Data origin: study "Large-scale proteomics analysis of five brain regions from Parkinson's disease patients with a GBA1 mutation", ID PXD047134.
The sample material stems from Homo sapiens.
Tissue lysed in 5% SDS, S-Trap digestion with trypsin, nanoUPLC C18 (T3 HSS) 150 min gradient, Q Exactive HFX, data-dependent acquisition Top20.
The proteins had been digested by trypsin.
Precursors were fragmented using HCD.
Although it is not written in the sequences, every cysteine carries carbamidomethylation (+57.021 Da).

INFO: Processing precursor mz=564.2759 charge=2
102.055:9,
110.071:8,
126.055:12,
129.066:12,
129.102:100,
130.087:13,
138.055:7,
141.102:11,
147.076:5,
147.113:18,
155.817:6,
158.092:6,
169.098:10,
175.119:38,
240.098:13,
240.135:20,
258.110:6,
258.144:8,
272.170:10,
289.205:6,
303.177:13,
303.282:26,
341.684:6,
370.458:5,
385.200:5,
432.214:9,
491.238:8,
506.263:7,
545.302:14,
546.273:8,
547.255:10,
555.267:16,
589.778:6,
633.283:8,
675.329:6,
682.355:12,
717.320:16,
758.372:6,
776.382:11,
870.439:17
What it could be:
1) EQTSHLEQR | confident, 99%
Formula: C45H74N16O18
Theoretical neutral mass: 1126.5367 Da
Precursor mass error: +0.5 ppm
Matched intensity: 34%
Backbone bonds with an ion: 7 of 8
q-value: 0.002
Protein match: Nesprin-1 (SYNE1, Q8NF91)
Location: 4316-4324
Species: Homo sapiens
Stretches of unproven order: E1-Q2
Explained peaks: [(175.119, "y1"), (303.177, "y2"), (432.214, "y3"), (545.302, "y4"), (682.355, "y5"), (341.684, "y5++"), (385.200, "y6++"), (870.439, "y7"), (258.110, "b2"), (158.092, "y1-NH3"), (491.238, "y8-NH3++"), (240.098, "b2-H2O"), (102.055, "a1"), (555.267, "precursor-H2O++"), (110.071, "imm(H)")]